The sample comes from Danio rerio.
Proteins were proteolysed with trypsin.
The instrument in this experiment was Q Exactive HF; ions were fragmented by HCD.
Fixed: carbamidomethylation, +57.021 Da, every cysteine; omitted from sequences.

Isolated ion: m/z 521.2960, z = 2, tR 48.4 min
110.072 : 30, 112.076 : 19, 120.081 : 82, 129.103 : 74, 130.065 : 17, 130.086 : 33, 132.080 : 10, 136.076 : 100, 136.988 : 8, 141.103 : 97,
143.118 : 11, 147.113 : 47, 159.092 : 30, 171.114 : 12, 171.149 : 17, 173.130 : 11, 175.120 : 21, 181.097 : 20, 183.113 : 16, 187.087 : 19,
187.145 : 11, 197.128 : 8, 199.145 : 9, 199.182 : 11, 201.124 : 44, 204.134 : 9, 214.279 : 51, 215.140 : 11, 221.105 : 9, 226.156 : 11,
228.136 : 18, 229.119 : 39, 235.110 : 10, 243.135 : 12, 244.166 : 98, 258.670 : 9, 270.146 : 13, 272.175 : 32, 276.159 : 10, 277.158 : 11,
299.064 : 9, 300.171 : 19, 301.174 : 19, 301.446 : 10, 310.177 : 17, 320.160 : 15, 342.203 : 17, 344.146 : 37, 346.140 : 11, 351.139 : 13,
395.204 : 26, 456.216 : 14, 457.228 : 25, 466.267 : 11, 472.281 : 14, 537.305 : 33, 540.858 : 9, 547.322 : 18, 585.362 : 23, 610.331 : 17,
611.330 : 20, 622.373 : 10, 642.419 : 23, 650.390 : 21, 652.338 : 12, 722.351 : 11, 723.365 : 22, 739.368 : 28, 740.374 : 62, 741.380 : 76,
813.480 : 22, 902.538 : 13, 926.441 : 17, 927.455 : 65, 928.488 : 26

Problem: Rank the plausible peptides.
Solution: LDDLILDPK
Chance of being right: 99%
Not ruled out: n/a

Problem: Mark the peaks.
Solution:
147.11  y1
244.17  y2
472.28  y4
585.36  y5
813.48  y7
229.12  b2
344.15  b3
457.23  b4
129.10  y1-H2O
130.09  y1-NH3
226.16  y2-H2O
201.12  a2
342.20  int DLI

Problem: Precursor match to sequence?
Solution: The calculated m/z equals 521.2950; accordingly, the error equals +2.0 ppm.